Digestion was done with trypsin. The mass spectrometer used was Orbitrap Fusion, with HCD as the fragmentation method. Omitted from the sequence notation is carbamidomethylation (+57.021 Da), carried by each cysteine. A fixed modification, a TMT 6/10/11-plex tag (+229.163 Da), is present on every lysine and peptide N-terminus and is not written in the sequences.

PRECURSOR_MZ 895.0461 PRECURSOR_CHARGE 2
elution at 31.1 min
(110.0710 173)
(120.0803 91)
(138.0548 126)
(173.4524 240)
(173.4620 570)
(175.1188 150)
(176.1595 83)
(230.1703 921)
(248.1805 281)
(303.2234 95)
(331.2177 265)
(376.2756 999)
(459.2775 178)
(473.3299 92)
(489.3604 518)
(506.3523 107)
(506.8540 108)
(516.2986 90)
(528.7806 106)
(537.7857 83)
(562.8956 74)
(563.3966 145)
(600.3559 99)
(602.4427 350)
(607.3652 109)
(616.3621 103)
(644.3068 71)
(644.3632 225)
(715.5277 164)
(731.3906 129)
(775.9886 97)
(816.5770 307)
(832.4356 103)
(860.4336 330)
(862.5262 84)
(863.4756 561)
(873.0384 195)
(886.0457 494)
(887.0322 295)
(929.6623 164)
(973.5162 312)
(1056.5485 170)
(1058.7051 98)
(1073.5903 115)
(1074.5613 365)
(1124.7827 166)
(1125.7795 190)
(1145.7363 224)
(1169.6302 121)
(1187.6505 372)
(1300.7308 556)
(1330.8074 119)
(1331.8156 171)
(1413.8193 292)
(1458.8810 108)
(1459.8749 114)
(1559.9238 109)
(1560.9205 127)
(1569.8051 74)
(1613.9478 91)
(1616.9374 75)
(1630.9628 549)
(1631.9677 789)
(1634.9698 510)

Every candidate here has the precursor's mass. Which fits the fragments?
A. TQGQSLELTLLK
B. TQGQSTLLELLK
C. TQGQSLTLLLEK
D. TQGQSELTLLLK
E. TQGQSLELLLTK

Answer D: TQGQSELTLLLK. The b and y ions that match come to 17 for A, 16 for B, 11 for C, 21 for D and 13 for E.

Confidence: very strong
Matched peaks: 230.1703 is cleaved tag; 303.2234 is a1; 331.2177 is b1; 376.2756 is y1; 459.2775 is b2; 489.3604 is y2; 516.2986 is b3; 602.4427 is y3; 616.3621 is a4; 644.3632 is b4; 715.5277 is y4; 731.3906 is b5; 816.5770 is y5; 832.4356 is a6; 860.4336 is b6; 886.0457 is p-H2O 2+; 929.6623 is y6; 973.5162 is b7; 1056.5485 is b8-H2O; 1058.7051 is y7; 1074.5613 is b8; 1145.7363 is y8; 1169.6302 is b9-H2O; 1187.6505 is b9; 1300.7308 is b10; 1330.8074 is y10; 1331.8156 is y10 isotope; 1413.8193 is b11; 1458.8810 is y11; 1459.8749 is y11 isotope